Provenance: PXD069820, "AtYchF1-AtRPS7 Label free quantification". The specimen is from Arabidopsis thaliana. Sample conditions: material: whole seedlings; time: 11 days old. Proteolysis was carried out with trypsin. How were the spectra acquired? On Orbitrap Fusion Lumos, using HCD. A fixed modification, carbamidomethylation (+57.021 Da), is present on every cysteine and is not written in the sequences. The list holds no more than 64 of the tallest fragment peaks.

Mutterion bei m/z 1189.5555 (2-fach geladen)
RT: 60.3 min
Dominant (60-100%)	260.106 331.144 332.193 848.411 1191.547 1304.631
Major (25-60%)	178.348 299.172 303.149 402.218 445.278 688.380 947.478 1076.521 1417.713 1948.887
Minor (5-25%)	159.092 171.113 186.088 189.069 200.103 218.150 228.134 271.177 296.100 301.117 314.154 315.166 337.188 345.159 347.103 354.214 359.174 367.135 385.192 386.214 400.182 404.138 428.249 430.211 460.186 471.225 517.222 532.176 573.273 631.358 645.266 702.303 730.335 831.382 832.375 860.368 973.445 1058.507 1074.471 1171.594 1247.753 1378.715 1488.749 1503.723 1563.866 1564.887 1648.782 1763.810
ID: MGAAVGQDCALLDEVCGWINAK
P(correct): 0.99
Mods: only the fixed ones | Chemical formula: C100H160N28O33S3 | Precursor mass error: +4.2 ppm | Intensity explained: 79% | Bond coverage: 18 of 21
Matched peaks:
* 218.150 = y2
* 332.193 = y3
* 445.278 = y4
* 631.358 = y5
* 688.380 = y6
* 848.411 = y7
* 947.478 = y8
* 1076.521 = y9
* 1191.547 = y10
* 1304.631 = y11
* 1417.713 = y12
* 1488.749 = y13
* 1648.782 = y14
* 1763.810 = y15
* 1948.887 = y17
* 189.069 = b2
* 260.106 = b3
* 331.144 = b4
* 430.211 = b5
* 1074.471 = b11
* 315.166 = y3-NH3
* 428.249 = y4-NH3
* 831.382 = y7-NH3
* 1058.507 = y9-H2O
* 303.149 = a4
* 402.218 = a5
* 171.113 = int AV
* 186.088 = int GQ
* 200.103 = int GAA
* 228.134 = int IN
* 299.172 = int INA
* 301.117 = int GQD
* 345.159 = int CAL
* 347.103 = int DCA
* 400.182 = int VGQD
* 404.138 = int CGW
* 460.186 = int DCAL
* 517.222 = int CGWI
* 159.092 = immonium W